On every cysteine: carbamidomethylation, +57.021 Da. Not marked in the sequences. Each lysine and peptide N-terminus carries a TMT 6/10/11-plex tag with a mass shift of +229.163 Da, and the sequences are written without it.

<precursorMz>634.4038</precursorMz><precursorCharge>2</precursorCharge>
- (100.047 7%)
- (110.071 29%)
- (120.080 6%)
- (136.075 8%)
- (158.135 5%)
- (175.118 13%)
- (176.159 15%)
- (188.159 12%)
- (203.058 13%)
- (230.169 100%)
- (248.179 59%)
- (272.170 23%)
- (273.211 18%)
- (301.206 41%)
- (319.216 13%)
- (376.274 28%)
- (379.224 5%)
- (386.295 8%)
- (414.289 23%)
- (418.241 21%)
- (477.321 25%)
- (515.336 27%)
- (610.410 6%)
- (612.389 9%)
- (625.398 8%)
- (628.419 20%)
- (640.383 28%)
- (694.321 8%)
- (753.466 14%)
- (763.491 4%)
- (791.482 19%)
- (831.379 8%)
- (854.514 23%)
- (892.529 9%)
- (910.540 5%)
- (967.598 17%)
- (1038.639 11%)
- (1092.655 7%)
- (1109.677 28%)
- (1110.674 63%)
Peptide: ALTLYTK
Match confidence: 99%
PTMs: only the fixed ones
Formula: C54[13C]8H104N10[15N]2O15
Monoisotopic mass: 1266.7953 Da
Matched intensity: 54%
Bond coverage: 6 of 6
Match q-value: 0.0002
Species: Nematostella vectensis
Measured neutral mass: 1266.793 Da
Marked peaks:
* 376.274 = y1
* 477.321 = y2
* 640.383 = y3
* 753.466 = y4
* 854.514 = y5
* 967.598 = y6
* 301.206 = b1
* 414.289 = b2
* 515.336 = b3
* 628.419 = b4
* 791.482 = b5
* 892.529 = b6
* 610.410 = b4-H2O
* 273.211 = a1
* 386.295 = a2
* 763.491 = a5
* 625.398 = precursor-H2O++
* 136.075 = imm(Y)
* 230.169 = whole tag

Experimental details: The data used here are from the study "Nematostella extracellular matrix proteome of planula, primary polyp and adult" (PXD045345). The sample is from Nematostella vectensis. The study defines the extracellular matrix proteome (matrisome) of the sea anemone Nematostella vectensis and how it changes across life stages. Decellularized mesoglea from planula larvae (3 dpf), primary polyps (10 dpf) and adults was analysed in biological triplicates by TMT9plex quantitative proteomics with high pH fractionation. Conditions of this sample: material: decellularized mesoglea (extracellular matrix). Proteolysis: trypsin. Which instrument? Q Exactive.